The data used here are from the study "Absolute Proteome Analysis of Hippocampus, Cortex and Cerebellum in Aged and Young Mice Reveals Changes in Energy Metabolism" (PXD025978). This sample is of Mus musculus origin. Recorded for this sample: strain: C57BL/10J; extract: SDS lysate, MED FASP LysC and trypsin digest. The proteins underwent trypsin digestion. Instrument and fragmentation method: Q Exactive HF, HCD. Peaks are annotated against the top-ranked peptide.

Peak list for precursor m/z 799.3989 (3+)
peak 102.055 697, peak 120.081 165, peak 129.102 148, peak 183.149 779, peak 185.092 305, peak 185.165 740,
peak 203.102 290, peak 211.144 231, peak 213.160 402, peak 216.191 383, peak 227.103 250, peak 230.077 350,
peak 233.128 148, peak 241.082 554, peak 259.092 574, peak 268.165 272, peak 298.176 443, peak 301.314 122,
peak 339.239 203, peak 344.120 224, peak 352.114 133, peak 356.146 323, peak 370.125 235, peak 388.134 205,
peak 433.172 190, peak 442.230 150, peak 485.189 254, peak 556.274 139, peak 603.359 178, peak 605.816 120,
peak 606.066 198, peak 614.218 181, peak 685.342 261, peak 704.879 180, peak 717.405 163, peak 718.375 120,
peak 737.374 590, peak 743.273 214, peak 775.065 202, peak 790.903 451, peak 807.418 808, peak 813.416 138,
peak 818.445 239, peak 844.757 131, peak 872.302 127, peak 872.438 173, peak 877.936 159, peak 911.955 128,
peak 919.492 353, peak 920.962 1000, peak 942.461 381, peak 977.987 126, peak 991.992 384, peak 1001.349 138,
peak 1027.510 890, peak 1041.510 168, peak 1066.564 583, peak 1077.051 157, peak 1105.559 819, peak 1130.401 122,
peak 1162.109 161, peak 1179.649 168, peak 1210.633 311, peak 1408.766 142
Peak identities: 920.962 y18²⁺, 185.165 a2, 1066.564 y10, 790.903 y16²⁺, 213.160 b2, 919.492 y9, 230.077 int(GN[Deamidated]G), 818.445 y8, 344.120 int(NDN), 433.172 int(PYGN[Deamidated]), 704.879 y14²⁺, 603.359 y6, 872.438 y17²⁺, 1179.649 y11, 120.081 imm. F, 717.405 y7, 442.230 b4, 129.102 y1-H2O, 1408.766 y14, 556.274 b5, 911.955 y18-H2O²⁺, 977.987 y19²⁺
Possible sequences:
  IVNDNPYGN[Deamidated]GTAIFTTNGATARK (0.95)
Mods: deamidation on N9 | Calculated monoisotopic mass: 2395.1768 Da | Precursor mass error: -0.8 ppm | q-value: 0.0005 | Protein: Methylmalonate-semialdehyde/malonate-semialdehyde dehydrogenase [acylating], mitochondrial (Aldh6a1, Q9EQ20) | Protein positions: 437-459 | Taxon: Mus musculus | Measured neutral mass: 2395.175 Da